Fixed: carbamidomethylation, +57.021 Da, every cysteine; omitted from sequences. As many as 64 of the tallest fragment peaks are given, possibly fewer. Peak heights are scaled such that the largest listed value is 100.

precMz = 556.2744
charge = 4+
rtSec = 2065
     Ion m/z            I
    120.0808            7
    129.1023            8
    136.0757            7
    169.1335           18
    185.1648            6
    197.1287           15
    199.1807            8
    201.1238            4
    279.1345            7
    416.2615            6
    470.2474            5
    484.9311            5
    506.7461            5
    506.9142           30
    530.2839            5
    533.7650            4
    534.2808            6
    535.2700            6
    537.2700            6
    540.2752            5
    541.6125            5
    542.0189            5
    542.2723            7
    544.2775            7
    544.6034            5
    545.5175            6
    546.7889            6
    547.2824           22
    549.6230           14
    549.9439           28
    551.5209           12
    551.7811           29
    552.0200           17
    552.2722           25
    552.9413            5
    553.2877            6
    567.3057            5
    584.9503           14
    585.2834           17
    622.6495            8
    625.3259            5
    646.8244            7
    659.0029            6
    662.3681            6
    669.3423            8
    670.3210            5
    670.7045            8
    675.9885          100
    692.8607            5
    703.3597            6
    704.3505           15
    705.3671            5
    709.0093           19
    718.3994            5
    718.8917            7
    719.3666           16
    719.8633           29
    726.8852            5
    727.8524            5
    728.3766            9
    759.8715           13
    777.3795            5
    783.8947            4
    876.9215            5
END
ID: PVCLPHPEHYFLPGSRCR
Reliability: 0.90
PTMs: only the fixed ones | Calculated mass: 2221.0673 Da | Precursor mass error: +0.5 ppm
What each peak is: 120.08 (imm. F), 136.08 (imm. Y), 169.13 (a2), 197.13 (b2), 470.25 (b4), 506.91 (y12³⁺), 551.78 (parent-H2O⁴⁺), 552.02 (parent-NH3⁴⁺), 552.27 (parent-NH3⁴⁺ iso1), 567.31 (b5), 584.95 (y14³⁺), 585.28 (y14³⁺ iso1), 622.65 (y15³⁺), 646.82 (y10²⁺), 675.99 (y16³⁺), 704.35 (b6), 709.01 (y17³⁺), 759.87 (y12²⁺), 876.92 (y14²⁺)

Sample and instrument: Sample details: run type: standard. Fragmentation by HCD. No biological sample was used; the peptides were synthesised.